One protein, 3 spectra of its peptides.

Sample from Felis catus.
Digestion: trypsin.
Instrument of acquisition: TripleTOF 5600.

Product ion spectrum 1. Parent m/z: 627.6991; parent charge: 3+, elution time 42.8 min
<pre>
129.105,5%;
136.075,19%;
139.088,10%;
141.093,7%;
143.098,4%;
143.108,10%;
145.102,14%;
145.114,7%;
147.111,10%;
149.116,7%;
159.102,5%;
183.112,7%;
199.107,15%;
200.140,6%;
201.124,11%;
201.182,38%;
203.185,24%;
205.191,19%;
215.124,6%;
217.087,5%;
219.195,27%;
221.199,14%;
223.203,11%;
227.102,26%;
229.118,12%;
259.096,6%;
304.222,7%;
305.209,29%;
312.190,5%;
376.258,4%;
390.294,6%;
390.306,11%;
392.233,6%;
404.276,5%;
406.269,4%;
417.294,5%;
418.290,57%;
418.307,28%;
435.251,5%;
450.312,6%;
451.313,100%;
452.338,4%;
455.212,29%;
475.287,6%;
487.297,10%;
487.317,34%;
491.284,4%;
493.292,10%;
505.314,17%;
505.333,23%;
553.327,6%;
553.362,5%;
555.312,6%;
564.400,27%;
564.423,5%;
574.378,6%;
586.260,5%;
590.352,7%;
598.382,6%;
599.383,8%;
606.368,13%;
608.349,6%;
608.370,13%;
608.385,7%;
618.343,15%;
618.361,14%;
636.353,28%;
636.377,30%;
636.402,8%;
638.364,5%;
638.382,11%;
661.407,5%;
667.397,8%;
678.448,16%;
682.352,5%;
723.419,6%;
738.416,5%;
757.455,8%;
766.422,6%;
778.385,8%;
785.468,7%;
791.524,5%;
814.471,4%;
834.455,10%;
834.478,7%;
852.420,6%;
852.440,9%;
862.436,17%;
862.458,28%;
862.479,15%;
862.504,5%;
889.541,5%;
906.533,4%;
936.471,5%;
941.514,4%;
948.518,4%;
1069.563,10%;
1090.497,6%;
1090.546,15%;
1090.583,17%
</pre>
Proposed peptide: [+304.2054]-ISMPEIDLNLK[+304.2054] - firm, 99%
Peak assignments: 451.313 y1, 564.400 y2, 678.448 y3, 791.524 y4, 418.290 b1, 505.333 b2, 636.377 b3, 862.458 b5, 1090.583 b7, 661.407 y3-NH3, 889.541 y5-NH3, 487.317 b2-H2O, 618.361 b3-H2O, 390.306 a1, 608.370 a3, 455.212 internal PEID, 305.209 whole tag

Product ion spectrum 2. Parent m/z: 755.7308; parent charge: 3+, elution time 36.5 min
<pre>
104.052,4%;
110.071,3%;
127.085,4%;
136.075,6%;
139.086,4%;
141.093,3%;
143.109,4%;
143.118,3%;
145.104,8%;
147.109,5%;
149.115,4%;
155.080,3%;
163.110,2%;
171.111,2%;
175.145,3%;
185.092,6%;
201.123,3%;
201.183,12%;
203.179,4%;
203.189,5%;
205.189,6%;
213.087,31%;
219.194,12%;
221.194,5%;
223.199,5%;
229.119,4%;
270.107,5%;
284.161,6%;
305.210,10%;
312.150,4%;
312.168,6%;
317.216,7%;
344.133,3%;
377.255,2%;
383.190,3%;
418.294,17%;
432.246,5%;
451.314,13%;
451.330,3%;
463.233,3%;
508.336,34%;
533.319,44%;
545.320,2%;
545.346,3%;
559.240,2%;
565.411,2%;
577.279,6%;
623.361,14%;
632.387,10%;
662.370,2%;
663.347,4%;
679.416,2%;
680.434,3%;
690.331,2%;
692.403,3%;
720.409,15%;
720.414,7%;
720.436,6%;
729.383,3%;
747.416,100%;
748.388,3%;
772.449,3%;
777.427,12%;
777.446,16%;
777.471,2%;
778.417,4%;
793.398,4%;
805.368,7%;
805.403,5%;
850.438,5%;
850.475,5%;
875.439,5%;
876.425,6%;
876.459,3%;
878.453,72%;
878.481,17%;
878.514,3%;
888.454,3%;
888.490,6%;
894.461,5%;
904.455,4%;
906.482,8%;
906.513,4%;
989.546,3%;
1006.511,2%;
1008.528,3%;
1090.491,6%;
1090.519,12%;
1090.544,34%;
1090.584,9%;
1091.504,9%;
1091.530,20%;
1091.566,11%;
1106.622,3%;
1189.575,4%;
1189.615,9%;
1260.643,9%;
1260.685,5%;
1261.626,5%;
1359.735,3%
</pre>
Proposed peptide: [+304.2054]-LDVDMPDVAVEGPDGK[+304.2054] - firm, 99%
Peak assignments: 451.314 y1, 508.336 y2, 623.361 y3, 720.414 y4, 777.446 y5, 906.482 y6, 418.294 b1, 533.319 b2, 632.387 b3, 747.416 b4, 878.453 b5, 1090.544 b7, 1189.615 b8, 1260.643 b9, 1359.735 b10, 888.454 y6-H2O, 127.085 internal GP-CO, 143.118 internal VA-CO, 155.080 internal GP, 171.111 internal VA, 185.092 internal PD-CO, 201.123 internal VE-CO, 213.087 internal PD, 229.119 internal VE, 270.107 internal GPD, 383.190 internal PDVA, 104.052 immonium M, 305.210 whole tag

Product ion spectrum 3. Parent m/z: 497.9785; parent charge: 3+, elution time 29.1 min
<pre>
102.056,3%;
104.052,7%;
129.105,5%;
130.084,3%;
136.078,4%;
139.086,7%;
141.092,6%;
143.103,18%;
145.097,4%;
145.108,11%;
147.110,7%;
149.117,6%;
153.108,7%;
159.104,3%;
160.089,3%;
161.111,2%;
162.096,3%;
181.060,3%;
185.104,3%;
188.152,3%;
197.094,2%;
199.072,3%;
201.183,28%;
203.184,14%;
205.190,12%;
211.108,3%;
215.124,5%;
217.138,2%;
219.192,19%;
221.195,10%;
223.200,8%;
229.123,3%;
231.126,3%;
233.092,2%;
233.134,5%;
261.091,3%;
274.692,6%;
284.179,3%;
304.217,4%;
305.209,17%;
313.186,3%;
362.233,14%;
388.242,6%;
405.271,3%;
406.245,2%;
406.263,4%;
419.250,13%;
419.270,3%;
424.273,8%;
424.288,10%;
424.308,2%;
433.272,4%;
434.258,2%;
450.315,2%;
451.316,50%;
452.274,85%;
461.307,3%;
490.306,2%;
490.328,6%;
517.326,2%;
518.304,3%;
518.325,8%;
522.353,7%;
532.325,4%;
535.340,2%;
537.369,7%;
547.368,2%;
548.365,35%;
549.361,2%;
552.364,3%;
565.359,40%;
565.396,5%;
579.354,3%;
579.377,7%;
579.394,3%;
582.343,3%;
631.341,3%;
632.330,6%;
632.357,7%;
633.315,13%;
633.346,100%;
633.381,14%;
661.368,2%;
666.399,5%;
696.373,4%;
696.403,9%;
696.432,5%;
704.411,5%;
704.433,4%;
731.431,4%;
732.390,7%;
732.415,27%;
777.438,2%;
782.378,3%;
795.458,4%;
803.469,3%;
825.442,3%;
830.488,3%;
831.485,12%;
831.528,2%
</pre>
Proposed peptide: [+304.2054]-GGVDVVLPK[+304.2054] - firm, 99%
Peak assignments: 451.316 y1, 548.365 y2, 274.692 y2++, 362.233 b1, 419.250 b2, 518.325 b3, 633.346 b4, 732.415 b5, 831.485 b6, 490.328 a3, 305.209 whole tag

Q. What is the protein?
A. AHNAK nucleoprotein (AHNAK, A0ABI8ARF9).